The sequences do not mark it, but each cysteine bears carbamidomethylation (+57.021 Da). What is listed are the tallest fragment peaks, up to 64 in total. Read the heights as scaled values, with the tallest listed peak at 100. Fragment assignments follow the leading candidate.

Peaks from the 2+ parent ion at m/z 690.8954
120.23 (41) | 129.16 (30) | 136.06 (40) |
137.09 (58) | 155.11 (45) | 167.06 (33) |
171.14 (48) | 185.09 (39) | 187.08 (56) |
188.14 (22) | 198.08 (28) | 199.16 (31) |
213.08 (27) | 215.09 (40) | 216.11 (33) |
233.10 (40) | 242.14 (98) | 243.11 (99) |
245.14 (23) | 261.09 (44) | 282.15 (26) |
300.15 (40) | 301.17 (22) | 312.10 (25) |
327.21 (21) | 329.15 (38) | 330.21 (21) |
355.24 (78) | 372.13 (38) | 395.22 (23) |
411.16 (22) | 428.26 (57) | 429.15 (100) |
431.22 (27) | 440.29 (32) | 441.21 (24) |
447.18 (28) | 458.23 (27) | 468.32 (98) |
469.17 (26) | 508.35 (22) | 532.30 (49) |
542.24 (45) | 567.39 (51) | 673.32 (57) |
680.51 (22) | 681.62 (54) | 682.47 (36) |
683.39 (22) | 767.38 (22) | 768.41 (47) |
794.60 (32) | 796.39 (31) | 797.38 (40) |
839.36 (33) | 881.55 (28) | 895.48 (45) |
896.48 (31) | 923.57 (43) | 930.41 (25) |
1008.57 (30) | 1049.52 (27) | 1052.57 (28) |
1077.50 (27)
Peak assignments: 137.09 y(1)-18, 155.11 y(1), 198.08 b(2)-18, 242.14 y(2), 312.10 b(3)-17, 329.15 b(3), 355.24 y(3), 458.23 b(4), 468.32 y(4), 469.17 y(4) iso1, 567.39 y(5), 680.51 y(6), 681.62 parent-18^2+, 794.60 y(7), 796.39 b(7)-18, 895.48 b(8)-18, 896.48 b(8)-18 iso1, 923.57 y(8), 1008.57 b(9)-18, 1052.57 y(9)
Candidate: QSLEENIVILSK[+8.0142]
Estimated confidence: confident, 99%
Also possible: -
Modified residues: a heavy SILAC label on K12
Formula: C54[13C]6H105N13[15N]2O21
Calculated monoisotopic mass: 1379.7751 Da
Error: +0.8 ppm
Matched intensity: 36%
From protein: Hyaluronan mediated motility receptor (HMMR, O75330)
Position in protein: 273-284
Stretches of unproven order: Q1-L3

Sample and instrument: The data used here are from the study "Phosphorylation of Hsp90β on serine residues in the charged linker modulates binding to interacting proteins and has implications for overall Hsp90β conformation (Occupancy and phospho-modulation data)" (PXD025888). The sample is from Homo sapiens. The experiment used Orbitrap Fusion as its mass spectrometer. Low-resolution MS/MS; allow 0.5 m/z on fragment masses.